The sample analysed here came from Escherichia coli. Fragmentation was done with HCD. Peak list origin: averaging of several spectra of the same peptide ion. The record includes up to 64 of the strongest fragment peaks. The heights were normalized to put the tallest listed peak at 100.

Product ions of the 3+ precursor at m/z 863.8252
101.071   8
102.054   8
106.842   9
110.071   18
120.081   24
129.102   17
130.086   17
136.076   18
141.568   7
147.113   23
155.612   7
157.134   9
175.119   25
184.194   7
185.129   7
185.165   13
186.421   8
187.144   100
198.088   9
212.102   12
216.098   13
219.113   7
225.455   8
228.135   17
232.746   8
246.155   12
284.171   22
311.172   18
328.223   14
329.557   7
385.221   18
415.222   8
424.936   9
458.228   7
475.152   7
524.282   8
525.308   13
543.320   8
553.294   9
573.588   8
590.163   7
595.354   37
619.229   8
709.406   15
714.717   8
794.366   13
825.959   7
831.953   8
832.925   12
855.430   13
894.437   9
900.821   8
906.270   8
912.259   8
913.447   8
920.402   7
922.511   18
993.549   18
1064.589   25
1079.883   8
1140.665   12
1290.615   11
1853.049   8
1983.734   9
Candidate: TLLNTIELATLGATLAAGGVNPLTHK - 0.90
Elemental formula: C115H197N31O36; Calculated mass: 2588.4538 Da; Intensity explained: 56%; Order taken from the database: T1-L3, N4-T5, I6-L15, G18-V20, P22-L23
Interpreted peaks: 147.113 = y1; 284.171 = y2; 385.221 = y3; 595.354 = y5; 709.406 = y6; 922.511 = y9; 993.549 = y10; 1064.589 = y11; 328.223 = b3; 543.320 = b5; 129.102 = y1-H2O; 130.086 = y1-NH3; 524.282 = y11-NH3(2+); 525.308 = b5-H2O; 187.144 = a2; 157.134 = int(LA-CO); 185.129 = int(LA); 198.088 = int(NT-H2O); 212.102 = int(NP); 216.098 = int(NT); 228.135 = int(LN); 311.172 = int(VNP); 415.222 = int(ELAT); 458.228 = int(NTIE); 102.054 = Imm-E; 110.071 = Imm-H